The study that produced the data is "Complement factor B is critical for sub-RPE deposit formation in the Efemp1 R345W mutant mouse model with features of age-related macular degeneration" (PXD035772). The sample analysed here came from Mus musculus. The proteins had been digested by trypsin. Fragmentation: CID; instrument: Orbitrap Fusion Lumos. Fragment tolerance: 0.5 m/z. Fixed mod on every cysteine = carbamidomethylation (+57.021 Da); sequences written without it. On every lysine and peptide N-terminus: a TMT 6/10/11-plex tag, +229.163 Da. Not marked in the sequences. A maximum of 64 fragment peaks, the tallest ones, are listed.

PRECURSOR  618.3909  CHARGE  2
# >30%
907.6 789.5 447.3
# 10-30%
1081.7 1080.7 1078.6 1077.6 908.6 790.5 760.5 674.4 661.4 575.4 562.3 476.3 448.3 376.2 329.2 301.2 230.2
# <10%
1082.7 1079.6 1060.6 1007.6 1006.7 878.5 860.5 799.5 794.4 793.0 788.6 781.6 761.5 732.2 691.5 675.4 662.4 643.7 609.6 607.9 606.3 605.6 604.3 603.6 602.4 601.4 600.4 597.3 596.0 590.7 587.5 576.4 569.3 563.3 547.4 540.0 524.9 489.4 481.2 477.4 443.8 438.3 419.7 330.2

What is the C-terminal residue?
Lysine, K.

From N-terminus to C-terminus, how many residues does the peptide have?
The peptide has 7 residues.

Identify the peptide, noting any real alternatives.
VFVVDAK, 0.99

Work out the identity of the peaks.
301.2 (a1), 329.2 (b1), 376.2 (y1), 447.3 (y2), 476.3 (b2), 477.4 (b2 M+1), 547.4 (a3), 562.3 (y3), 563.3 (y3 M+1), 575.4 (b3), 576.4 (b3 M+1), 609.6 (precursor-H2O²⁺), 661.4 (y4), 662.4 (y4 M+1), 674.4 (b4), 675.4 (b4 M+1), 760.5 (y5), 789.5 (b5), 790.5 (b5 M+1), 860.5 (b6), 907.6 (y6), 908.6 (y6 M+1)

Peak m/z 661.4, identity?
The ion at m/z 661.4 is y4, corresponding to the last 4 residues (VDAK), charge 1+.